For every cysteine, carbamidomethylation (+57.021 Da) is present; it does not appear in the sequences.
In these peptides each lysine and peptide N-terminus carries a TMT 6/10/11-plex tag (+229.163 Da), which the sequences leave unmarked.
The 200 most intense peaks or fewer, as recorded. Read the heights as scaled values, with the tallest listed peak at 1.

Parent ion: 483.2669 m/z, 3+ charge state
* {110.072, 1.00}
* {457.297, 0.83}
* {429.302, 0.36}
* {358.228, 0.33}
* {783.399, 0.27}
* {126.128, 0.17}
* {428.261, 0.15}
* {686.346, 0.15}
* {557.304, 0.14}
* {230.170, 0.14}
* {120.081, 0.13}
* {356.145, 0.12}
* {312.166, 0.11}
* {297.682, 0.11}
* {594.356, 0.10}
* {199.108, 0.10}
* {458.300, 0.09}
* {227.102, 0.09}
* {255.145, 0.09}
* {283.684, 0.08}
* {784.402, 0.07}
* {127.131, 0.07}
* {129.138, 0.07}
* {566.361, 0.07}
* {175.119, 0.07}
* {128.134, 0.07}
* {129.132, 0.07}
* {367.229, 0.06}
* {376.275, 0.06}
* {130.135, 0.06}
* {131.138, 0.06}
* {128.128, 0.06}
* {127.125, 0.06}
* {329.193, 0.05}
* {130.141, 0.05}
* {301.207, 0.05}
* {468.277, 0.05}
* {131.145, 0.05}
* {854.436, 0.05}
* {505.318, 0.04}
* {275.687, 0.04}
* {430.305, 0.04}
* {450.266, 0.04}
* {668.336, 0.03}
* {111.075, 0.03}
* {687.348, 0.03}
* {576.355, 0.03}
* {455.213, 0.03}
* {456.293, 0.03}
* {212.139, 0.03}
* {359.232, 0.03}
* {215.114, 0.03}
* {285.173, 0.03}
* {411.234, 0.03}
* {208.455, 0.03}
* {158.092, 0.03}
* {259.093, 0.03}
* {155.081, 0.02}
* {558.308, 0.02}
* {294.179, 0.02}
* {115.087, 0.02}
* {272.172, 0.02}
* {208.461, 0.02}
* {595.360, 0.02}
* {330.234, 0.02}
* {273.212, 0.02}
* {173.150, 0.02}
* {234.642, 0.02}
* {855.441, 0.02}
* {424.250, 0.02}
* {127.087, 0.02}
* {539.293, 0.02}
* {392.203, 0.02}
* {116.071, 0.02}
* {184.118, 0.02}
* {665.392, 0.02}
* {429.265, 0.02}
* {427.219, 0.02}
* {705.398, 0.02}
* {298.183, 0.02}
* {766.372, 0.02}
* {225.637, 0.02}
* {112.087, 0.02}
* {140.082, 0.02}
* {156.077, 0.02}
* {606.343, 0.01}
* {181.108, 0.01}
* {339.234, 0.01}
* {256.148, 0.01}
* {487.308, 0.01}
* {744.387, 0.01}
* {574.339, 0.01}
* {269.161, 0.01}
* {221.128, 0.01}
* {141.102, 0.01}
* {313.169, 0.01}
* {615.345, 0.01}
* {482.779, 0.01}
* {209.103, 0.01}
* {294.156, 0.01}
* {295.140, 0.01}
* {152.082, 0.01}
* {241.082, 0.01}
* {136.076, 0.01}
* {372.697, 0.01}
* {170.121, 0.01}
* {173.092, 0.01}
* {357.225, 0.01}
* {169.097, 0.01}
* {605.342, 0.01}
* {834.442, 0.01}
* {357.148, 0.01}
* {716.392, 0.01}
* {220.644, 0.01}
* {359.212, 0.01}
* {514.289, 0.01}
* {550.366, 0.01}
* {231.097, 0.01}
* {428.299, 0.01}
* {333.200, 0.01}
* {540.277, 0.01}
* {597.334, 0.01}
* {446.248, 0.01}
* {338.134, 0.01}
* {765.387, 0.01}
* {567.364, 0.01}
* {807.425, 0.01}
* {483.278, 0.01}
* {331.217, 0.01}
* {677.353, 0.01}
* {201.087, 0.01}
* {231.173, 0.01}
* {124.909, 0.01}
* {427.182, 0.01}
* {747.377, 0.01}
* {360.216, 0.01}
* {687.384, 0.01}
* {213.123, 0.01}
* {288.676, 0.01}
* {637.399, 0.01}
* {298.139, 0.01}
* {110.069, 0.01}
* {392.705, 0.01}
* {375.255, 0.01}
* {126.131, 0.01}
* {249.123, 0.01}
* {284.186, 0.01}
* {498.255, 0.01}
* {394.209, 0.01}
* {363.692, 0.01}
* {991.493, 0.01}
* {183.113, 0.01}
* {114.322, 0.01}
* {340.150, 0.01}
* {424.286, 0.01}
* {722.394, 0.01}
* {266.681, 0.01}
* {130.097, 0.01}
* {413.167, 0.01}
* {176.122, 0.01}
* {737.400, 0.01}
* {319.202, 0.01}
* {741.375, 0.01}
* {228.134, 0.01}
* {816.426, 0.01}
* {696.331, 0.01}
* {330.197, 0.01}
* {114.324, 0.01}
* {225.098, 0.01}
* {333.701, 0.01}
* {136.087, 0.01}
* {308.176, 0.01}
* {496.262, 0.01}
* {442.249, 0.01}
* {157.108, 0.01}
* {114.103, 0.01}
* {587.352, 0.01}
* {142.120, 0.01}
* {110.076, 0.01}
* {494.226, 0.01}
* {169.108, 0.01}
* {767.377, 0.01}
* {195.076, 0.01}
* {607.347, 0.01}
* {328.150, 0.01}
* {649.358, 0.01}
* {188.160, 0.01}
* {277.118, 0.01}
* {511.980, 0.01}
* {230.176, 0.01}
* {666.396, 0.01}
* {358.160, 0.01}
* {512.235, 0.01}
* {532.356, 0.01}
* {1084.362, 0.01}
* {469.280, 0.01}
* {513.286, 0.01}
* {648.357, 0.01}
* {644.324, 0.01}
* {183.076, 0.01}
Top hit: AGVHAPEEVGPR
ID confidence: confident
Lower-ranked matches: none close
Calculated mass: 1446.7782 Da; Precursor error: +0.5 ppm; Intensity explained: 80%; Bond coverage: 11 of 11; Protein: Vacuolar ATPase assembly protein VMA22 (VMA22, Q96NT0); Protein positions: 86-97; Taxon: Homo sapiens; Measured neutral mass: 1446.779 Da; Order taken from the database: none
Peak identities: 110.072 Imm-H, 111.075 Imm-H 13C, 112.087 Imm-R-NH3, 126.128 reporter ion, 126.131 reporter ion, 127.087 int. GP-CO, 127.125 reporter ion, 127.131 reporter ion, 128.128 reporter ion, 128.134 reporter ion, 129.132 reporter ion, 129.138 reporter ion, 130.135 reporter ion, 130.141 reporter ion, 131.138 reporter ion, 131.145 reporter ion, 141.102 int. AP-CO, 155.081 int. GP, 157.108 y1-H2O, 158.092 y1-NH3, 169.097 int. AP, 175.119 y1, 176.122 y1 13C, 181.108 int. HA-CO, 199.108 int. PE-CO, 209.103 int. HA, 227.102 int. PE, 230.170 intact tag, 231.097 int. EE-CO, 231.173 intact tag 13C, 241.082 int. EE-H2O, 255.145 y2-NH3, 256.148 y2-NH3 13C, 259.093 int. EE, 272.172 y2, 273.212 a1, 288.676 b4-H2O++, 294.156 int. GVH, 297.682 b4++, 298.139 int. APE, 298.183 b4++ 13C, 301.207 b1, 312.166 y3-NH3, 313.169 y3-NH3 13C, 329.193 y3, 330.197 y3 13C, 330.234 a2, 333.200 b5++, 333.701 b5++ 13C, 338.134 int. PEE-H2O, 340.150 int. EEV-H2O, 356.145 int. PEE, 357.148 int. PEE 13C, 358.160 int. EEV, 358.228 b2, 359.232 b2 13C, 392.203 y7++, 392.705 y7++ 13C, 411.234 y4-NH3, 427.182 int. APEE, 428.261 y4, 429.265 y4 13C, 429.302 a3, 430.305 a3 13C, 446.248 b7++, 455.213 int. PEEV, 457.297 b3, 458.300 b3 13C, 512.235 int. PEEVG, 539.293 y5-H2O, 540.277 y5-NH3, 557.304 y5, 558.308 y5 13C, 566.361 a4, 567.364 a4 13C, 594.356 b4, 595.360 b4 13C, 637.399 a5, 665.392 b5, 666.396 b5 13C, 668.336 y6-H2O, 686.346 y6, 687.348 y6 13C, 765.387 y7-H2O, 766.372 y7-NH3, 767.377 y7-NH3 13C, 783.399 y7, 784.402 y7 13C, 854.436 y8, 855.441 y8 13C, 991.493 y9

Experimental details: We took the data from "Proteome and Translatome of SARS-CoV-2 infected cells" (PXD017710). The sample originates from Homo sapiens. Experimental condition: run type: fraction series; material: cells; fraction: 2. The protein sample was treated with trypsin for digestion. Fragmentation by HCD; spectra measured on Q Exactive HF.